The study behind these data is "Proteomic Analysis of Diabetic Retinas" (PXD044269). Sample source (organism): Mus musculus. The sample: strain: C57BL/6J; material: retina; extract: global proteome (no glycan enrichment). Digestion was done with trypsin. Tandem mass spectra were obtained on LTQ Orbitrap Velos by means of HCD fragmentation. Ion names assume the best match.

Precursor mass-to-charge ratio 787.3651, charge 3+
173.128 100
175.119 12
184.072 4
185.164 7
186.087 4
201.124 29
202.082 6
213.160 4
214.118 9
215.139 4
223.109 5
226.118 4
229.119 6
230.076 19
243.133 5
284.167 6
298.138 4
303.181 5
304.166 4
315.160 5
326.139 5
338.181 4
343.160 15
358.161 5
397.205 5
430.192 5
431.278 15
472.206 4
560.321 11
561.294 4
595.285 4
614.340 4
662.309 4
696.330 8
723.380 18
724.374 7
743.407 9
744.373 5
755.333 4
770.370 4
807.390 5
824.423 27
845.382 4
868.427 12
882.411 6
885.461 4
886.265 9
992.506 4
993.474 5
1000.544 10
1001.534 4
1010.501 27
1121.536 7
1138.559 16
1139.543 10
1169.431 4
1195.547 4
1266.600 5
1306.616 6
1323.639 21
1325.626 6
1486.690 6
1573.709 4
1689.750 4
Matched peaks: 431.28 is y3 +QRK, 560.32 is y4 +E, 723.38 is y5 +Y, 824.42 is y6 +T, 1010.50 is y7 +W, 1138.56 is y8 +Q, 1266.60 is y9 +Q, 1323.64 is y10 +G, 1486.69 is y11 +Y, 1573.71 is y12 +S, 201.12 is b2 +TV, 315.16 is b3 +N, 430.19 is b4 +D, 807.39 is y6-NH3, 992.51 is y7-H2O, 993.47 is y7-NH3, 1121.54 is y8-NH3, 1306.62 is y10-NH3, 298.14 is b3-NH3, 173.13 is a2, 186.09 is int. GQ, 202.08 is int. ND-CO, 214.12 is int. VN, 215.14 is int. LE-CO, 229.12 is int. DL, 230.08 is int. ND, 243.13 is int. LE, 343.16 is int. NDL, 358.16 is int. DLE
Top candidate: TVNDLEDSYGQQWTYEQRK (99%)
Precursor mass error: +0.8 ppm; Intensity explained: 66%; Organism: Mus musculus